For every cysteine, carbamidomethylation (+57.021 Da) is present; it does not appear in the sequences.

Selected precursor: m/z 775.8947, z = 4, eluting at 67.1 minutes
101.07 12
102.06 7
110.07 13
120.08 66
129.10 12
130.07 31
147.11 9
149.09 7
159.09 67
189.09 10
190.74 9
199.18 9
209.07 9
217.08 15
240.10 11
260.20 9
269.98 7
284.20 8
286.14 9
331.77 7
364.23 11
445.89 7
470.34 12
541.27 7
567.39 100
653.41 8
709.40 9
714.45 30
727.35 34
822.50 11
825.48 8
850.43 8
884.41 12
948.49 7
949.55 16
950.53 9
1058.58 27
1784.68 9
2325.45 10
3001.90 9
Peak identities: 101.07 = Imm-Q, 102.06 = Imm-E, 110.07 = Imm-H, 120.08 = Imm-F, 129.10 = y_1-H2O, 147.11 = y_1, 159.09 = Imm-W, 189.09 = int SE-CO, 199.18 = a_2, 217.08 = int SE, 260.20 = y_2, 284.20 = y_5++, 286.14 = int VGE, 364.23 = b_3, 470.34 = y_4, 567.39 = y_5, 714.45 = y_6, 727.35 = b_13++, 825.48 = y_7-NH3, 884.41 = b_15++, 1058.58 = y_9
Peptide candidates:
1. ILHGFKDQVGEDNWQQFSEQFPPLLK 0.90
Modifications: none
Chemical formula: C144H210N36O41
Calculated monoisotopic mass: 3099.5454 Da
Share of listed intensity explained: 71%
Backbone bonds with an ion: 9 of 25
Observed mass: 3099.550 Da
Residues the ladder does not order: I1-H3, G4-N13, W14-Q15, Q16-F17, S18-Q20, P23-L24

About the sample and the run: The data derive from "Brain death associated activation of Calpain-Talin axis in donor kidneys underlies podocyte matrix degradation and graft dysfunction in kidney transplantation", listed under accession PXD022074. Sample source (organism): Homo sapiens. Enzyme used for proteolysis: trypsin. What were the spectra measured on? Q Exactive HF.